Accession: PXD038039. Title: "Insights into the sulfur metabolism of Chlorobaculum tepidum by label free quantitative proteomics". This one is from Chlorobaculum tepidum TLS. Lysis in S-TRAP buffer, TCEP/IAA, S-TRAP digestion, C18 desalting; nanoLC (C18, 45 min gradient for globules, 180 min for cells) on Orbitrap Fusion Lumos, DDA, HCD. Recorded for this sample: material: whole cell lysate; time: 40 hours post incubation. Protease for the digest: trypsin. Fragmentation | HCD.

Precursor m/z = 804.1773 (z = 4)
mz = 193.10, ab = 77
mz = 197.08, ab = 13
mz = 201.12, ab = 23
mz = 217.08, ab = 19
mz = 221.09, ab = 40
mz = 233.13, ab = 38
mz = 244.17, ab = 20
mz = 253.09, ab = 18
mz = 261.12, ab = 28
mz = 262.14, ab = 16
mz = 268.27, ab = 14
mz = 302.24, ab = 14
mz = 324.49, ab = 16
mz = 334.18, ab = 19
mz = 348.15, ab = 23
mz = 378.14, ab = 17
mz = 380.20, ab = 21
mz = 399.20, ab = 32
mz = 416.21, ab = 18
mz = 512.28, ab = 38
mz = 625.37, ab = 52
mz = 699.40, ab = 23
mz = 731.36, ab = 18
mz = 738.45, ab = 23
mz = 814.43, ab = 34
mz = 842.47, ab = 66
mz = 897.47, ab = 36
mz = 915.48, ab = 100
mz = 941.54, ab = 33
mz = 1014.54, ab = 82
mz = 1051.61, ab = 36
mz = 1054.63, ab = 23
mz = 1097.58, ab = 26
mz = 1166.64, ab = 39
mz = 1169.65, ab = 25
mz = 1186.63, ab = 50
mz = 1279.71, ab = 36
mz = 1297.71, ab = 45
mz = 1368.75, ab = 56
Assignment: KAGIESLDTVTAPTSSSSLAQDIVSHLASSIK (90%)
PTMs: none; Elemental formula: C137H233N37O51; Monoisotopic mass: 3212.6776 Da; Error: +0.8 ppm; Intensity explained: 54%; Bonds covered: 11 of 31; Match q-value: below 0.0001; Protein's organism: Chlorobaculum tepidum; Measured neutral mass: 3212.680 Da
Fragment annotation:
internal-SL	201.12
internal-ES	217.08
b8-NH3²⁺	399.20
b7	699.40
b8	814.43
y8	842.47
b9-H2O	897.47
b9	915.48
y9	941.54
b10	1014.54
y10	1054.63
b11-H2O	1097.58
y11	1169.65
b12	1186.63
y12-H2O	1279.71
y12	1297.71
y13	1368.75